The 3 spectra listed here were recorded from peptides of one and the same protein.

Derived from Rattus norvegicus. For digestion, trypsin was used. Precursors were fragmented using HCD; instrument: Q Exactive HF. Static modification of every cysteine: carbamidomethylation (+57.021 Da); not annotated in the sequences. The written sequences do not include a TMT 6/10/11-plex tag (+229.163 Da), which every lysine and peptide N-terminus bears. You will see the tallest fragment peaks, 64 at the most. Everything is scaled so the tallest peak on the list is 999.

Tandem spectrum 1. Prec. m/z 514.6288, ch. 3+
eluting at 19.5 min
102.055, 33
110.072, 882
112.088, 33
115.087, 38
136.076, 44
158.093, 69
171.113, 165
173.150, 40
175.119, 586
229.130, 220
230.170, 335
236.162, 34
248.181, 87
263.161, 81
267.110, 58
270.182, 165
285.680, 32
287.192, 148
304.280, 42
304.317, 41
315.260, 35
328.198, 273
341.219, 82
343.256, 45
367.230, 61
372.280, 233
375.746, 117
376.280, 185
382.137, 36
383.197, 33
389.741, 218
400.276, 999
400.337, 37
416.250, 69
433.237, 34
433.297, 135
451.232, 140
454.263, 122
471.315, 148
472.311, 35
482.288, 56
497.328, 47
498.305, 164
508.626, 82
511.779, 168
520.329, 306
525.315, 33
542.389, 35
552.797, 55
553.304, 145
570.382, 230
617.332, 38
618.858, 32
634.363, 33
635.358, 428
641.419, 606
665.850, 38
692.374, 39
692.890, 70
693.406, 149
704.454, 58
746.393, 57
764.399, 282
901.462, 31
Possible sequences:
  IQVAHEDSGK (firm)
What each peak is:
mz,ion
102.055,imm E
110.072,imm H
171.113,VA internal
230.170,whole tag
267.110,HE internal
315.260,a1+
343.256,b1+
376.280,y1+
382.137,HED internal
389.741,b5++
433.297,y2+
451.232,y6++
454.263,b6++
471.315,b2+
508.626,parent-H2O+++
511.779,b7++
520.329,y3+
542.389,a3+
570.382,b3+
635.358,y4+
641.419,b4+
746.393,y5-H2O+
764.399,y5+
901.462,y6+

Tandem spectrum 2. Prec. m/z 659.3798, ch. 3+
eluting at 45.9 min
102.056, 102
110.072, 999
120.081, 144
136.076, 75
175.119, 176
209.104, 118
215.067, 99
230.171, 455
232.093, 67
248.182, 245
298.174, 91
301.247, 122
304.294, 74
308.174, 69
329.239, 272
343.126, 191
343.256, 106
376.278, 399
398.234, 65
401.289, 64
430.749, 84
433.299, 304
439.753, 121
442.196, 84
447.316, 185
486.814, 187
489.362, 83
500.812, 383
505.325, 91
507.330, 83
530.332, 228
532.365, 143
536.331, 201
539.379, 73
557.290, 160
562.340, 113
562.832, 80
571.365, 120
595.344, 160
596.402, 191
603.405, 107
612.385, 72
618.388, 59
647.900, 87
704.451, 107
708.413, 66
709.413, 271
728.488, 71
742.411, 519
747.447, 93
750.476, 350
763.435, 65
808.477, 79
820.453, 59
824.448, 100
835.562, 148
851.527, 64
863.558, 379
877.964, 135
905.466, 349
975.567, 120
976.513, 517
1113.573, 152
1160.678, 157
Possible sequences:
  VPLGPGLHAYPDELIR (firm)
What each peak is:
mz,ion
102.056,imm E
110.072,imm H
136.076,imm Y
175.119,y1+
209.104,HA internal
230.171,whole tag
301.247,a1+
308.174,GLH internal
329.239,b1+
401.289,y3+
500.812,b8++
530.332,y4+
536.331,b9++
539.379,b3+
557.290,y9++
596.402,b4+
742.411,y6+
750.476,b6+
824.448,y15++
835.562,a7+
863.558,b7+
976.513,y8+
1113.573,y9+

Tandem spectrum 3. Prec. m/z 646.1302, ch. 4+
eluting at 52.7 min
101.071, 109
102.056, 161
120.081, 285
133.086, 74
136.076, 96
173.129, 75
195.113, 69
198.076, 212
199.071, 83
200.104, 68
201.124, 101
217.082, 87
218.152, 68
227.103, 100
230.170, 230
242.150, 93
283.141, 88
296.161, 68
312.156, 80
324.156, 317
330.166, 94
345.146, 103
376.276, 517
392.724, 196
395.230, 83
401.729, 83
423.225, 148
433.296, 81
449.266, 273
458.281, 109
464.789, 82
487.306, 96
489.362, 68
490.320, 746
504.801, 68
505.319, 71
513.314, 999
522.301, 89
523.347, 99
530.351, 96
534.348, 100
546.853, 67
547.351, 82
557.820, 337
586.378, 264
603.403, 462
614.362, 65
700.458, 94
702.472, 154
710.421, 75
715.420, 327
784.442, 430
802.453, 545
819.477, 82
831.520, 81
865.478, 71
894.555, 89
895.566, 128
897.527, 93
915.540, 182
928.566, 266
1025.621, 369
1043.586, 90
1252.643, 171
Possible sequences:
  AVSVESLQALSELPPEVLNK (firm)
What each peak is:
mz,ion
101.071,imm Q
102.056,imm E
173.129,SL-CO internal
195.113,PP internal
199.071,ES-H2O internal
200.104,QA internal
201.124,SL internal
217.082,ES internal
227.103,PE internal
230.170,whole tag
242.150,LQ internal
312.156,ESL-H2O internal
324.156,PPE internal
330.166,ESL internal
376.276,y1+
423.225,PPEV internal
464.789,y6++
487.306,b3+
490.320,y2+
504.801,y7-NH3++
513.314,y7++
586.378,b4+
603.403,y3+
702.472,y4+
715.420,b5+
784.442,b6-H2O+
802.453,b6+
831.520,y5+
897.527,b7-H2O+
915.540,b7+
928.566,y6+
1025.621,y7+
1043.586,b8+

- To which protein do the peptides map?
  Cullin-7 (Cul7, D3ZEF4).